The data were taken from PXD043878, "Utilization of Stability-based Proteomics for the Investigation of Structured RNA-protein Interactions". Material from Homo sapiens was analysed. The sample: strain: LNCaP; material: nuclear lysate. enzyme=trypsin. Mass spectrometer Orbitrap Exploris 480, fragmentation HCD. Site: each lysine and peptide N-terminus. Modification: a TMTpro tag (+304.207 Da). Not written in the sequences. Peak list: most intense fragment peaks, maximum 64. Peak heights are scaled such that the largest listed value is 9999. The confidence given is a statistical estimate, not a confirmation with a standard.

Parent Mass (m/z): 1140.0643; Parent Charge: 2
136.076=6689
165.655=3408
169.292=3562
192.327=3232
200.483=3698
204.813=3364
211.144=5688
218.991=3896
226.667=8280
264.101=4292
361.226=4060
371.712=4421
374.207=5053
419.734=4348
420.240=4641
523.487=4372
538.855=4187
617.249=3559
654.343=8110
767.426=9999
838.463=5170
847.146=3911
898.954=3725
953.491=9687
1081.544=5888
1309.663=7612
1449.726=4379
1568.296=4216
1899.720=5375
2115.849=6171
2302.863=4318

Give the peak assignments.
136.076 immonium Y | 264.101 y2+ | 374.207 internal PIY | 420.240 b1+ | 654.343 b3+ | 767.426 b4+ | 838.463 b5+ | 953.491 b6+ | 1081.544 b7+ | 1309.663 b9+

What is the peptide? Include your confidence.
DSFLADQLDPIYVAYNM, probability 0.99